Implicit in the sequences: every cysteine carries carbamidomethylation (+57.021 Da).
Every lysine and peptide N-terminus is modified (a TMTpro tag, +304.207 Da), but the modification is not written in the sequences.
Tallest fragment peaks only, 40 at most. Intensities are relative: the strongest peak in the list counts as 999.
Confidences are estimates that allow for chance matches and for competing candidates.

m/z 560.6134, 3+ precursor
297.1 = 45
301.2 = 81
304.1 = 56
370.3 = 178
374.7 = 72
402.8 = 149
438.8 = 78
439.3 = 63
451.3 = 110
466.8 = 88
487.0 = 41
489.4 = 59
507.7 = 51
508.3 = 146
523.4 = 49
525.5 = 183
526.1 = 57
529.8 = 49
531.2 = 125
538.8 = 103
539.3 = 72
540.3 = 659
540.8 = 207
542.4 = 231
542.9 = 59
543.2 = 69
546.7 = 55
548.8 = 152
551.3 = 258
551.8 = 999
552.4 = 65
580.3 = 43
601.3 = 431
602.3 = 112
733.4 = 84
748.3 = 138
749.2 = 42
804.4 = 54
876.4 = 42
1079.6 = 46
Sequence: IAEDAQM(ox)PAEER (prob. 0.99)
Modifications: oxidation on M7; Elemental formula: C63[13C]7H115N17[15N]2O26S; Precursor error: +1.6 ppm; Intensity explained: 41%; Backbone bonds with an ion: 6 of 11; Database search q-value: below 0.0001; Protein: Uncharacterized protein (KY5_5077, A0A291QF83); Position in protein: 19-30; Residues the ladder does not order: I1-A2, E3-D4, P8-E10, E11-R12
Ions assigned: y2 304.1, y5 601.3, y5++ 301.2, y6 748.3, y6++ 374.7, y7 876.4, y7++ 438.8, b2 489.4, b4 733.4, b5 804.4, b5++ 402.8, b6++ 466.8, b7 1079.6, b7++ 540.3, b7-H2O++ 531.2, y5 iso1 602.3, y6 iso1 749.2

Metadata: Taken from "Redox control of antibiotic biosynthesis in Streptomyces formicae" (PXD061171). Organism(s): Streptomyces formicae. Digestion enzyme: trypsin. MS instrument: Orbitrap Eclipse | fragmentation: CID. Fragment masses are of low resolution, good to about 0.5 m/z.